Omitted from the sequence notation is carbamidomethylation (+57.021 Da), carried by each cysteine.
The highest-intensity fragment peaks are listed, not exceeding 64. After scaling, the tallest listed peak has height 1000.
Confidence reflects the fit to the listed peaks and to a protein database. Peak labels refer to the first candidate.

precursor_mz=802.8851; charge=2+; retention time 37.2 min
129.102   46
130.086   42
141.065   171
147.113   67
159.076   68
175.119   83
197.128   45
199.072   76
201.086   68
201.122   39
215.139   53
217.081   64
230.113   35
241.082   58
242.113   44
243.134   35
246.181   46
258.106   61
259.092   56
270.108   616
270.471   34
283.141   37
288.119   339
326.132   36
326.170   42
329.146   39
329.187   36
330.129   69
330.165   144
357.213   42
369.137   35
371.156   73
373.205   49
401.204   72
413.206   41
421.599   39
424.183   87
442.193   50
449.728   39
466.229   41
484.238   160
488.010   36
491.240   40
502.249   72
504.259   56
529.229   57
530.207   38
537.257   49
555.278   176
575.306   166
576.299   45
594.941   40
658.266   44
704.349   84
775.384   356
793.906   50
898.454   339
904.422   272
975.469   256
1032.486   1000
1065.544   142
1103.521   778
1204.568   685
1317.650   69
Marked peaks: y1+ (147.11), y2+ (246.18), y5+ (575.31), y6+ (704.35), y7+ (775.38), y8+ (904.42), y9+ (975.47), y10+ (1032.49), y11+ (1103.52), y12+ (1204.57), y13+ (1317.65), b2+ (159.08), b3+ (288.12), b4+ (401.20), b5+ (502.25), y1-H2O+ (129.10), y1-NH3+ (130.09), y3-H2O+ (357.21), b2-H2O+ (141.07), b3-H2O+ (270.11), b5-H2O+ (484.24), b6-H2O+ (555.28), a4+ (373.21), internal-LT-H2O (197.13), internal-SE-H2O (199.07), internal-AE (201.09), internal-LT (215.14), internal-SE (217.08), internal-TAG (230.11), internal-EE-H2O (241.08), internal-EL (243.13), internal-GAE (258.11), internal-EE (259.09), internal-AGAE (329.15), internal-EAE (330.13), internal-SEL (330.17)
Assignment: ASELTAGAEAEAEEVK - 0.99
Mods: none; Bond coverage: 12 of 15; From protein: Testis-specific Y-encoded-like protein 1 (TSPYL1, Q9H0U9); Position in protein: 141-156; Observed mass: 1603.756 Da

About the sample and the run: Origin (species): Homo sapiens. Note that fragmentation was by HCD.